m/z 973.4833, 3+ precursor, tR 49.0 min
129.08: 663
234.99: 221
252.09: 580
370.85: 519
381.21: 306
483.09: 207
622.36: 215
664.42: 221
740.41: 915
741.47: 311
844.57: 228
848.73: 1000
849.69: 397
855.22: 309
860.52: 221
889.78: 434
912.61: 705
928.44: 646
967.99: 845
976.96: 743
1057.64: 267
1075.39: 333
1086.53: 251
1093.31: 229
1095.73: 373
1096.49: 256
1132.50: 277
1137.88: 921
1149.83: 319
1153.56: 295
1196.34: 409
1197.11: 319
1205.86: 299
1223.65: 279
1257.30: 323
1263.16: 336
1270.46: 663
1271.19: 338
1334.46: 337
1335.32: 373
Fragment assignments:
381.21 → y3 +YAK
1257.30 → y11
848.73 → y16++
912.61 → y17++ +K
1205.86 → y22++
1270.46 → y23++ +E
1334.46 → y24++ +K
889.78 → y24+++
252.09 → b2 +HN
622.36 → b5 +KEL
1095.73 → b9
1223.65 → b10 +K
1075.39 → b20++
1196.34 → b22++ +LE
129.08 → y1-H2O
234.99 → b2-NH3
Shortlist:
- HNKELQTMLKPGGQVDGDEALEFYAK, 0.90
Molecular formula: C128H200N34O42S
Monoisotopic mass: 2917.4280 Da
Explained intensity: 42%
Bonds covered: 10 of 25
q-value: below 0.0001
From protein: Inositol 1,4,5-trisphosphate-gated calcium channel ITPR1 (Itpr1, P11881)
Protein's organism: Mus musculus

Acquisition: The sample derives from Mus musculus. Sample conditions: strain: TX1072 female embryonic stem cell line or derived clone; material: embryonic stem cell nuclear extract; extract: anti-FLAG immunoprecipitation, on-bead digest. Digestion protease: trypsin. The measurements used Orbitrap Fusion as the mass spectrometer and HCD for fragmentation. Fragment masses are of low resolution, good to about 0.5 m/z.